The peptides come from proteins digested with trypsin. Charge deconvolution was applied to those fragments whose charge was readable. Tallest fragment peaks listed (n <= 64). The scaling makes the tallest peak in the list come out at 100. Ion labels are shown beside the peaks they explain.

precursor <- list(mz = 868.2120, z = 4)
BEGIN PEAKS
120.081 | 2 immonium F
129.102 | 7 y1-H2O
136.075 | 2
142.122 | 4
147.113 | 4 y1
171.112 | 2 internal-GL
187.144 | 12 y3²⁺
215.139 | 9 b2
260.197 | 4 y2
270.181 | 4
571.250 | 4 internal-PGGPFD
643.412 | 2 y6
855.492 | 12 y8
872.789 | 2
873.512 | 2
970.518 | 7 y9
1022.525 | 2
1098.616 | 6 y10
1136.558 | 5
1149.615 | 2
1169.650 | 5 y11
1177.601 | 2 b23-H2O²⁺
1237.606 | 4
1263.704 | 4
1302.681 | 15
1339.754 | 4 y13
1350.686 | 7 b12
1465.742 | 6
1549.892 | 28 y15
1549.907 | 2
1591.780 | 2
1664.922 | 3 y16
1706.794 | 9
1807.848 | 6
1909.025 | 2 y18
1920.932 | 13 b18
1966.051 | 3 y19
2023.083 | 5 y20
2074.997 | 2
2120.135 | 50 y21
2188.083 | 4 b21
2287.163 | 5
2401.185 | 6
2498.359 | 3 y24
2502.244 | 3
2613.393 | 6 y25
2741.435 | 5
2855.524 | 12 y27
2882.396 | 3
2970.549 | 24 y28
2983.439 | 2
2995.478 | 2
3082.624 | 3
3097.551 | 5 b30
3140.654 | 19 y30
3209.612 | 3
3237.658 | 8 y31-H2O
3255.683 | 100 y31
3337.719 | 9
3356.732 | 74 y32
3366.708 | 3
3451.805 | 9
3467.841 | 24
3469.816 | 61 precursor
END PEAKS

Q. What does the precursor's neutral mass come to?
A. That works out to 3468.819 Da: (m/z − 1.00728) × 4.

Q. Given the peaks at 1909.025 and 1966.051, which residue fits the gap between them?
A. The peaks are 57.026 apart, matching glycine (G) with residue mass 57.021.

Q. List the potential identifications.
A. ITN(deam)GLDLEDKLHPGGPFDPLGLAKDPDQAAILK
Estimated probability: 0.90
Other candidates: n/a

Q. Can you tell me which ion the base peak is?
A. The peak at m/z 3255.683 comes from y31, that is, the last 31 residues (NGLDLEDKLHPGGPFDPLGLAKDPDQAAILK), charge 1+.

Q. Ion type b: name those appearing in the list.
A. b2, b12, b18, b21 and b30.

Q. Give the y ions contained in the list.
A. y1, y2, y3, y6, y8, y9, y10, y11, y13, y15, y16, y18, y19, y20, y21, y24, y25, y27, y28, y30, y31 and y32.